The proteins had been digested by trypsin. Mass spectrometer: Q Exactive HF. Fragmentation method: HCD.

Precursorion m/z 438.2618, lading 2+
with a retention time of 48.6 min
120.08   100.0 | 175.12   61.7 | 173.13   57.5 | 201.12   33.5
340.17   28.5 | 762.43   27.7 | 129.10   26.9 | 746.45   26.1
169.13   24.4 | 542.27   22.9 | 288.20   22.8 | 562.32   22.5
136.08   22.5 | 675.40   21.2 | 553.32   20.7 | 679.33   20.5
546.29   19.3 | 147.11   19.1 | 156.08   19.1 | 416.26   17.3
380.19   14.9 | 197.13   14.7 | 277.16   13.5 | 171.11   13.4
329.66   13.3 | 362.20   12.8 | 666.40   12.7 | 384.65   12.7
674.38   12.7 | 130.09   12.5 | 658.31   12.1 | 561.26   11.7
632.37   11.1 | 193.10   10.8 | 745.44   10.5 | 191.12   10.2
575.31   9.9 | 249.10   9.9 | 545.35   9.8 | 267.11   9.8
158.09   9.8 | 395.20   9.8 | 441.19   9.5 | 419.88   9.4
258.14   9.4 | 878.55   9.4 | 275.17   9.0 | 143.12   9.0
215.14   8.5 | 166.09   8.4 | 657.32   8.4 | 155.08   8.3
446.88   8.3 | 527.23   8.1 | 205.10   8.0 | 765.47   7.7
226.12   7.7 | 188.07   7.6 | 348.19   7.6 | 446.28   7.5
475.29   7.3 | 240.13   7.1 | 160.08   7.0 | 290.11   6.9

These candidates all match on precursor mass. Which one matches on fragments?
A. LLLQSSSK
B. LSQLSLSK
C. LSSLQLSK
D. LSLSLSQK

LSLSLSQK (D). Matched b and y ions by option: 2 for A, 4 for B, 5 for C and 8 for D.

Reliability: 99%
Peak assignments:
| m/z | ion |
|---|---|
| 129.10 | y1-H2O |
| 130.09 | y1-NH3 |
| 147.11 | y1 |
| 173.13 | a2 |
| 201.12 | b2 |
| 258.14 | y2-NH3 |
| 275.17 | y2 |
| 362.20 | y3 |
| 475.29 | y4 |
| 562.32 | y5 |
| 675.40 | y6 |
| 762.43 | y7 |